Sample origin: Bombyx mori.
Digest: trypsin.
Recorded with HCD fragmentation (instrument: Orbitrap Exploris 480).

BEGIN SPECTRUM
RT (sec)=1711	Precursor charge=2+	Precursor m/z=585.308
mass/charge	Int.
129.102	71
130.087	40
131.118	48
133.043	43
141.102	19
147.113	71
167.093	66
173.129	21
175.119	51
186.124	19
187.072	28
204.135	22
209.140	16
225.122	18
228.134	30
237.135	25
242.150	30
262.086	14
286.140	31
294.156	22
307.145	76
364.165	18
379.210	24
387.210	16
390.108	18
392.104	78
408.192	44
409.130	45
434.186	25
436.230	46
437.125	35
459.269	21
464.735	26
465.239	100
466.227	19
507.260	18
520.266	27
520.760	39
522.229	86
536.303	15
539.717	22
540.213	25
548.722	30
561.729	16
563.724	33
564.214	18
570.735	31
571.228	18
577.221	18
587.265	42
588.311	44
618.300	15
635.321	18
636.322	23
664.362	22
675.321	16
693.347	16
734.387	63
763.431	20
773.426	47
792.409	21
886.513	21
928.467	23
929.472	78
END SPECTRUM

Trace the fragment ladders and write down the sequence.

From precursor m/z 585.308 and charge 2+, the neutral mass comes to 1168.601 Da.

Stepping through the y ions from the C-terminus, beginning from water plus a proton (19.018):
y1 147.113: +128.095 = K
y2 307.145: +160.032 = C(+57.02)
y3 408.192: +101.047 = T
y4 507.260: +99.068 = V
y5 635.321: +128.061 = Q
y6 734.387: +99.066 = V
y7 928.467: +194.080 = H(+57.02)
MH+ - last y ion: 241.14 = a gap (could be L/I + Q, in either order)

The b-ion series, read from the N-terminus, with a start of 1.007 (one proton):
b2 242.150: +241.143 = a gap (could be L/I + Q, in either order)
b3 436.230: +194.080 = H(+57.02)

Partial sequence: [gap 241.143]H(cam)VQVTC(cam)K.

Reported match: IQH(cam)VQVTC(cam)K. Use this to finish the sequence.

IQ accounts for the 241.143 gap (calc. 241.143).
The whole peptide comes to 1168.602 Da, against 1168.601 measured.

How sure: high, 90%
Annotated peaks:
ion	m/z
y(1)-H2O	129.10
y(1)-NH3	130.09
Imm-C(cam)	133.04
y(1)	147.11
b(2)-NH3	225.12
b(2)	242.15
y(2)	307.15
y(3)	408.19
b(3)	436.23
y(7) 2+	464.74
y(4)	507.26
y(5)	635.32
y(6)	734.39
y(7)	928.47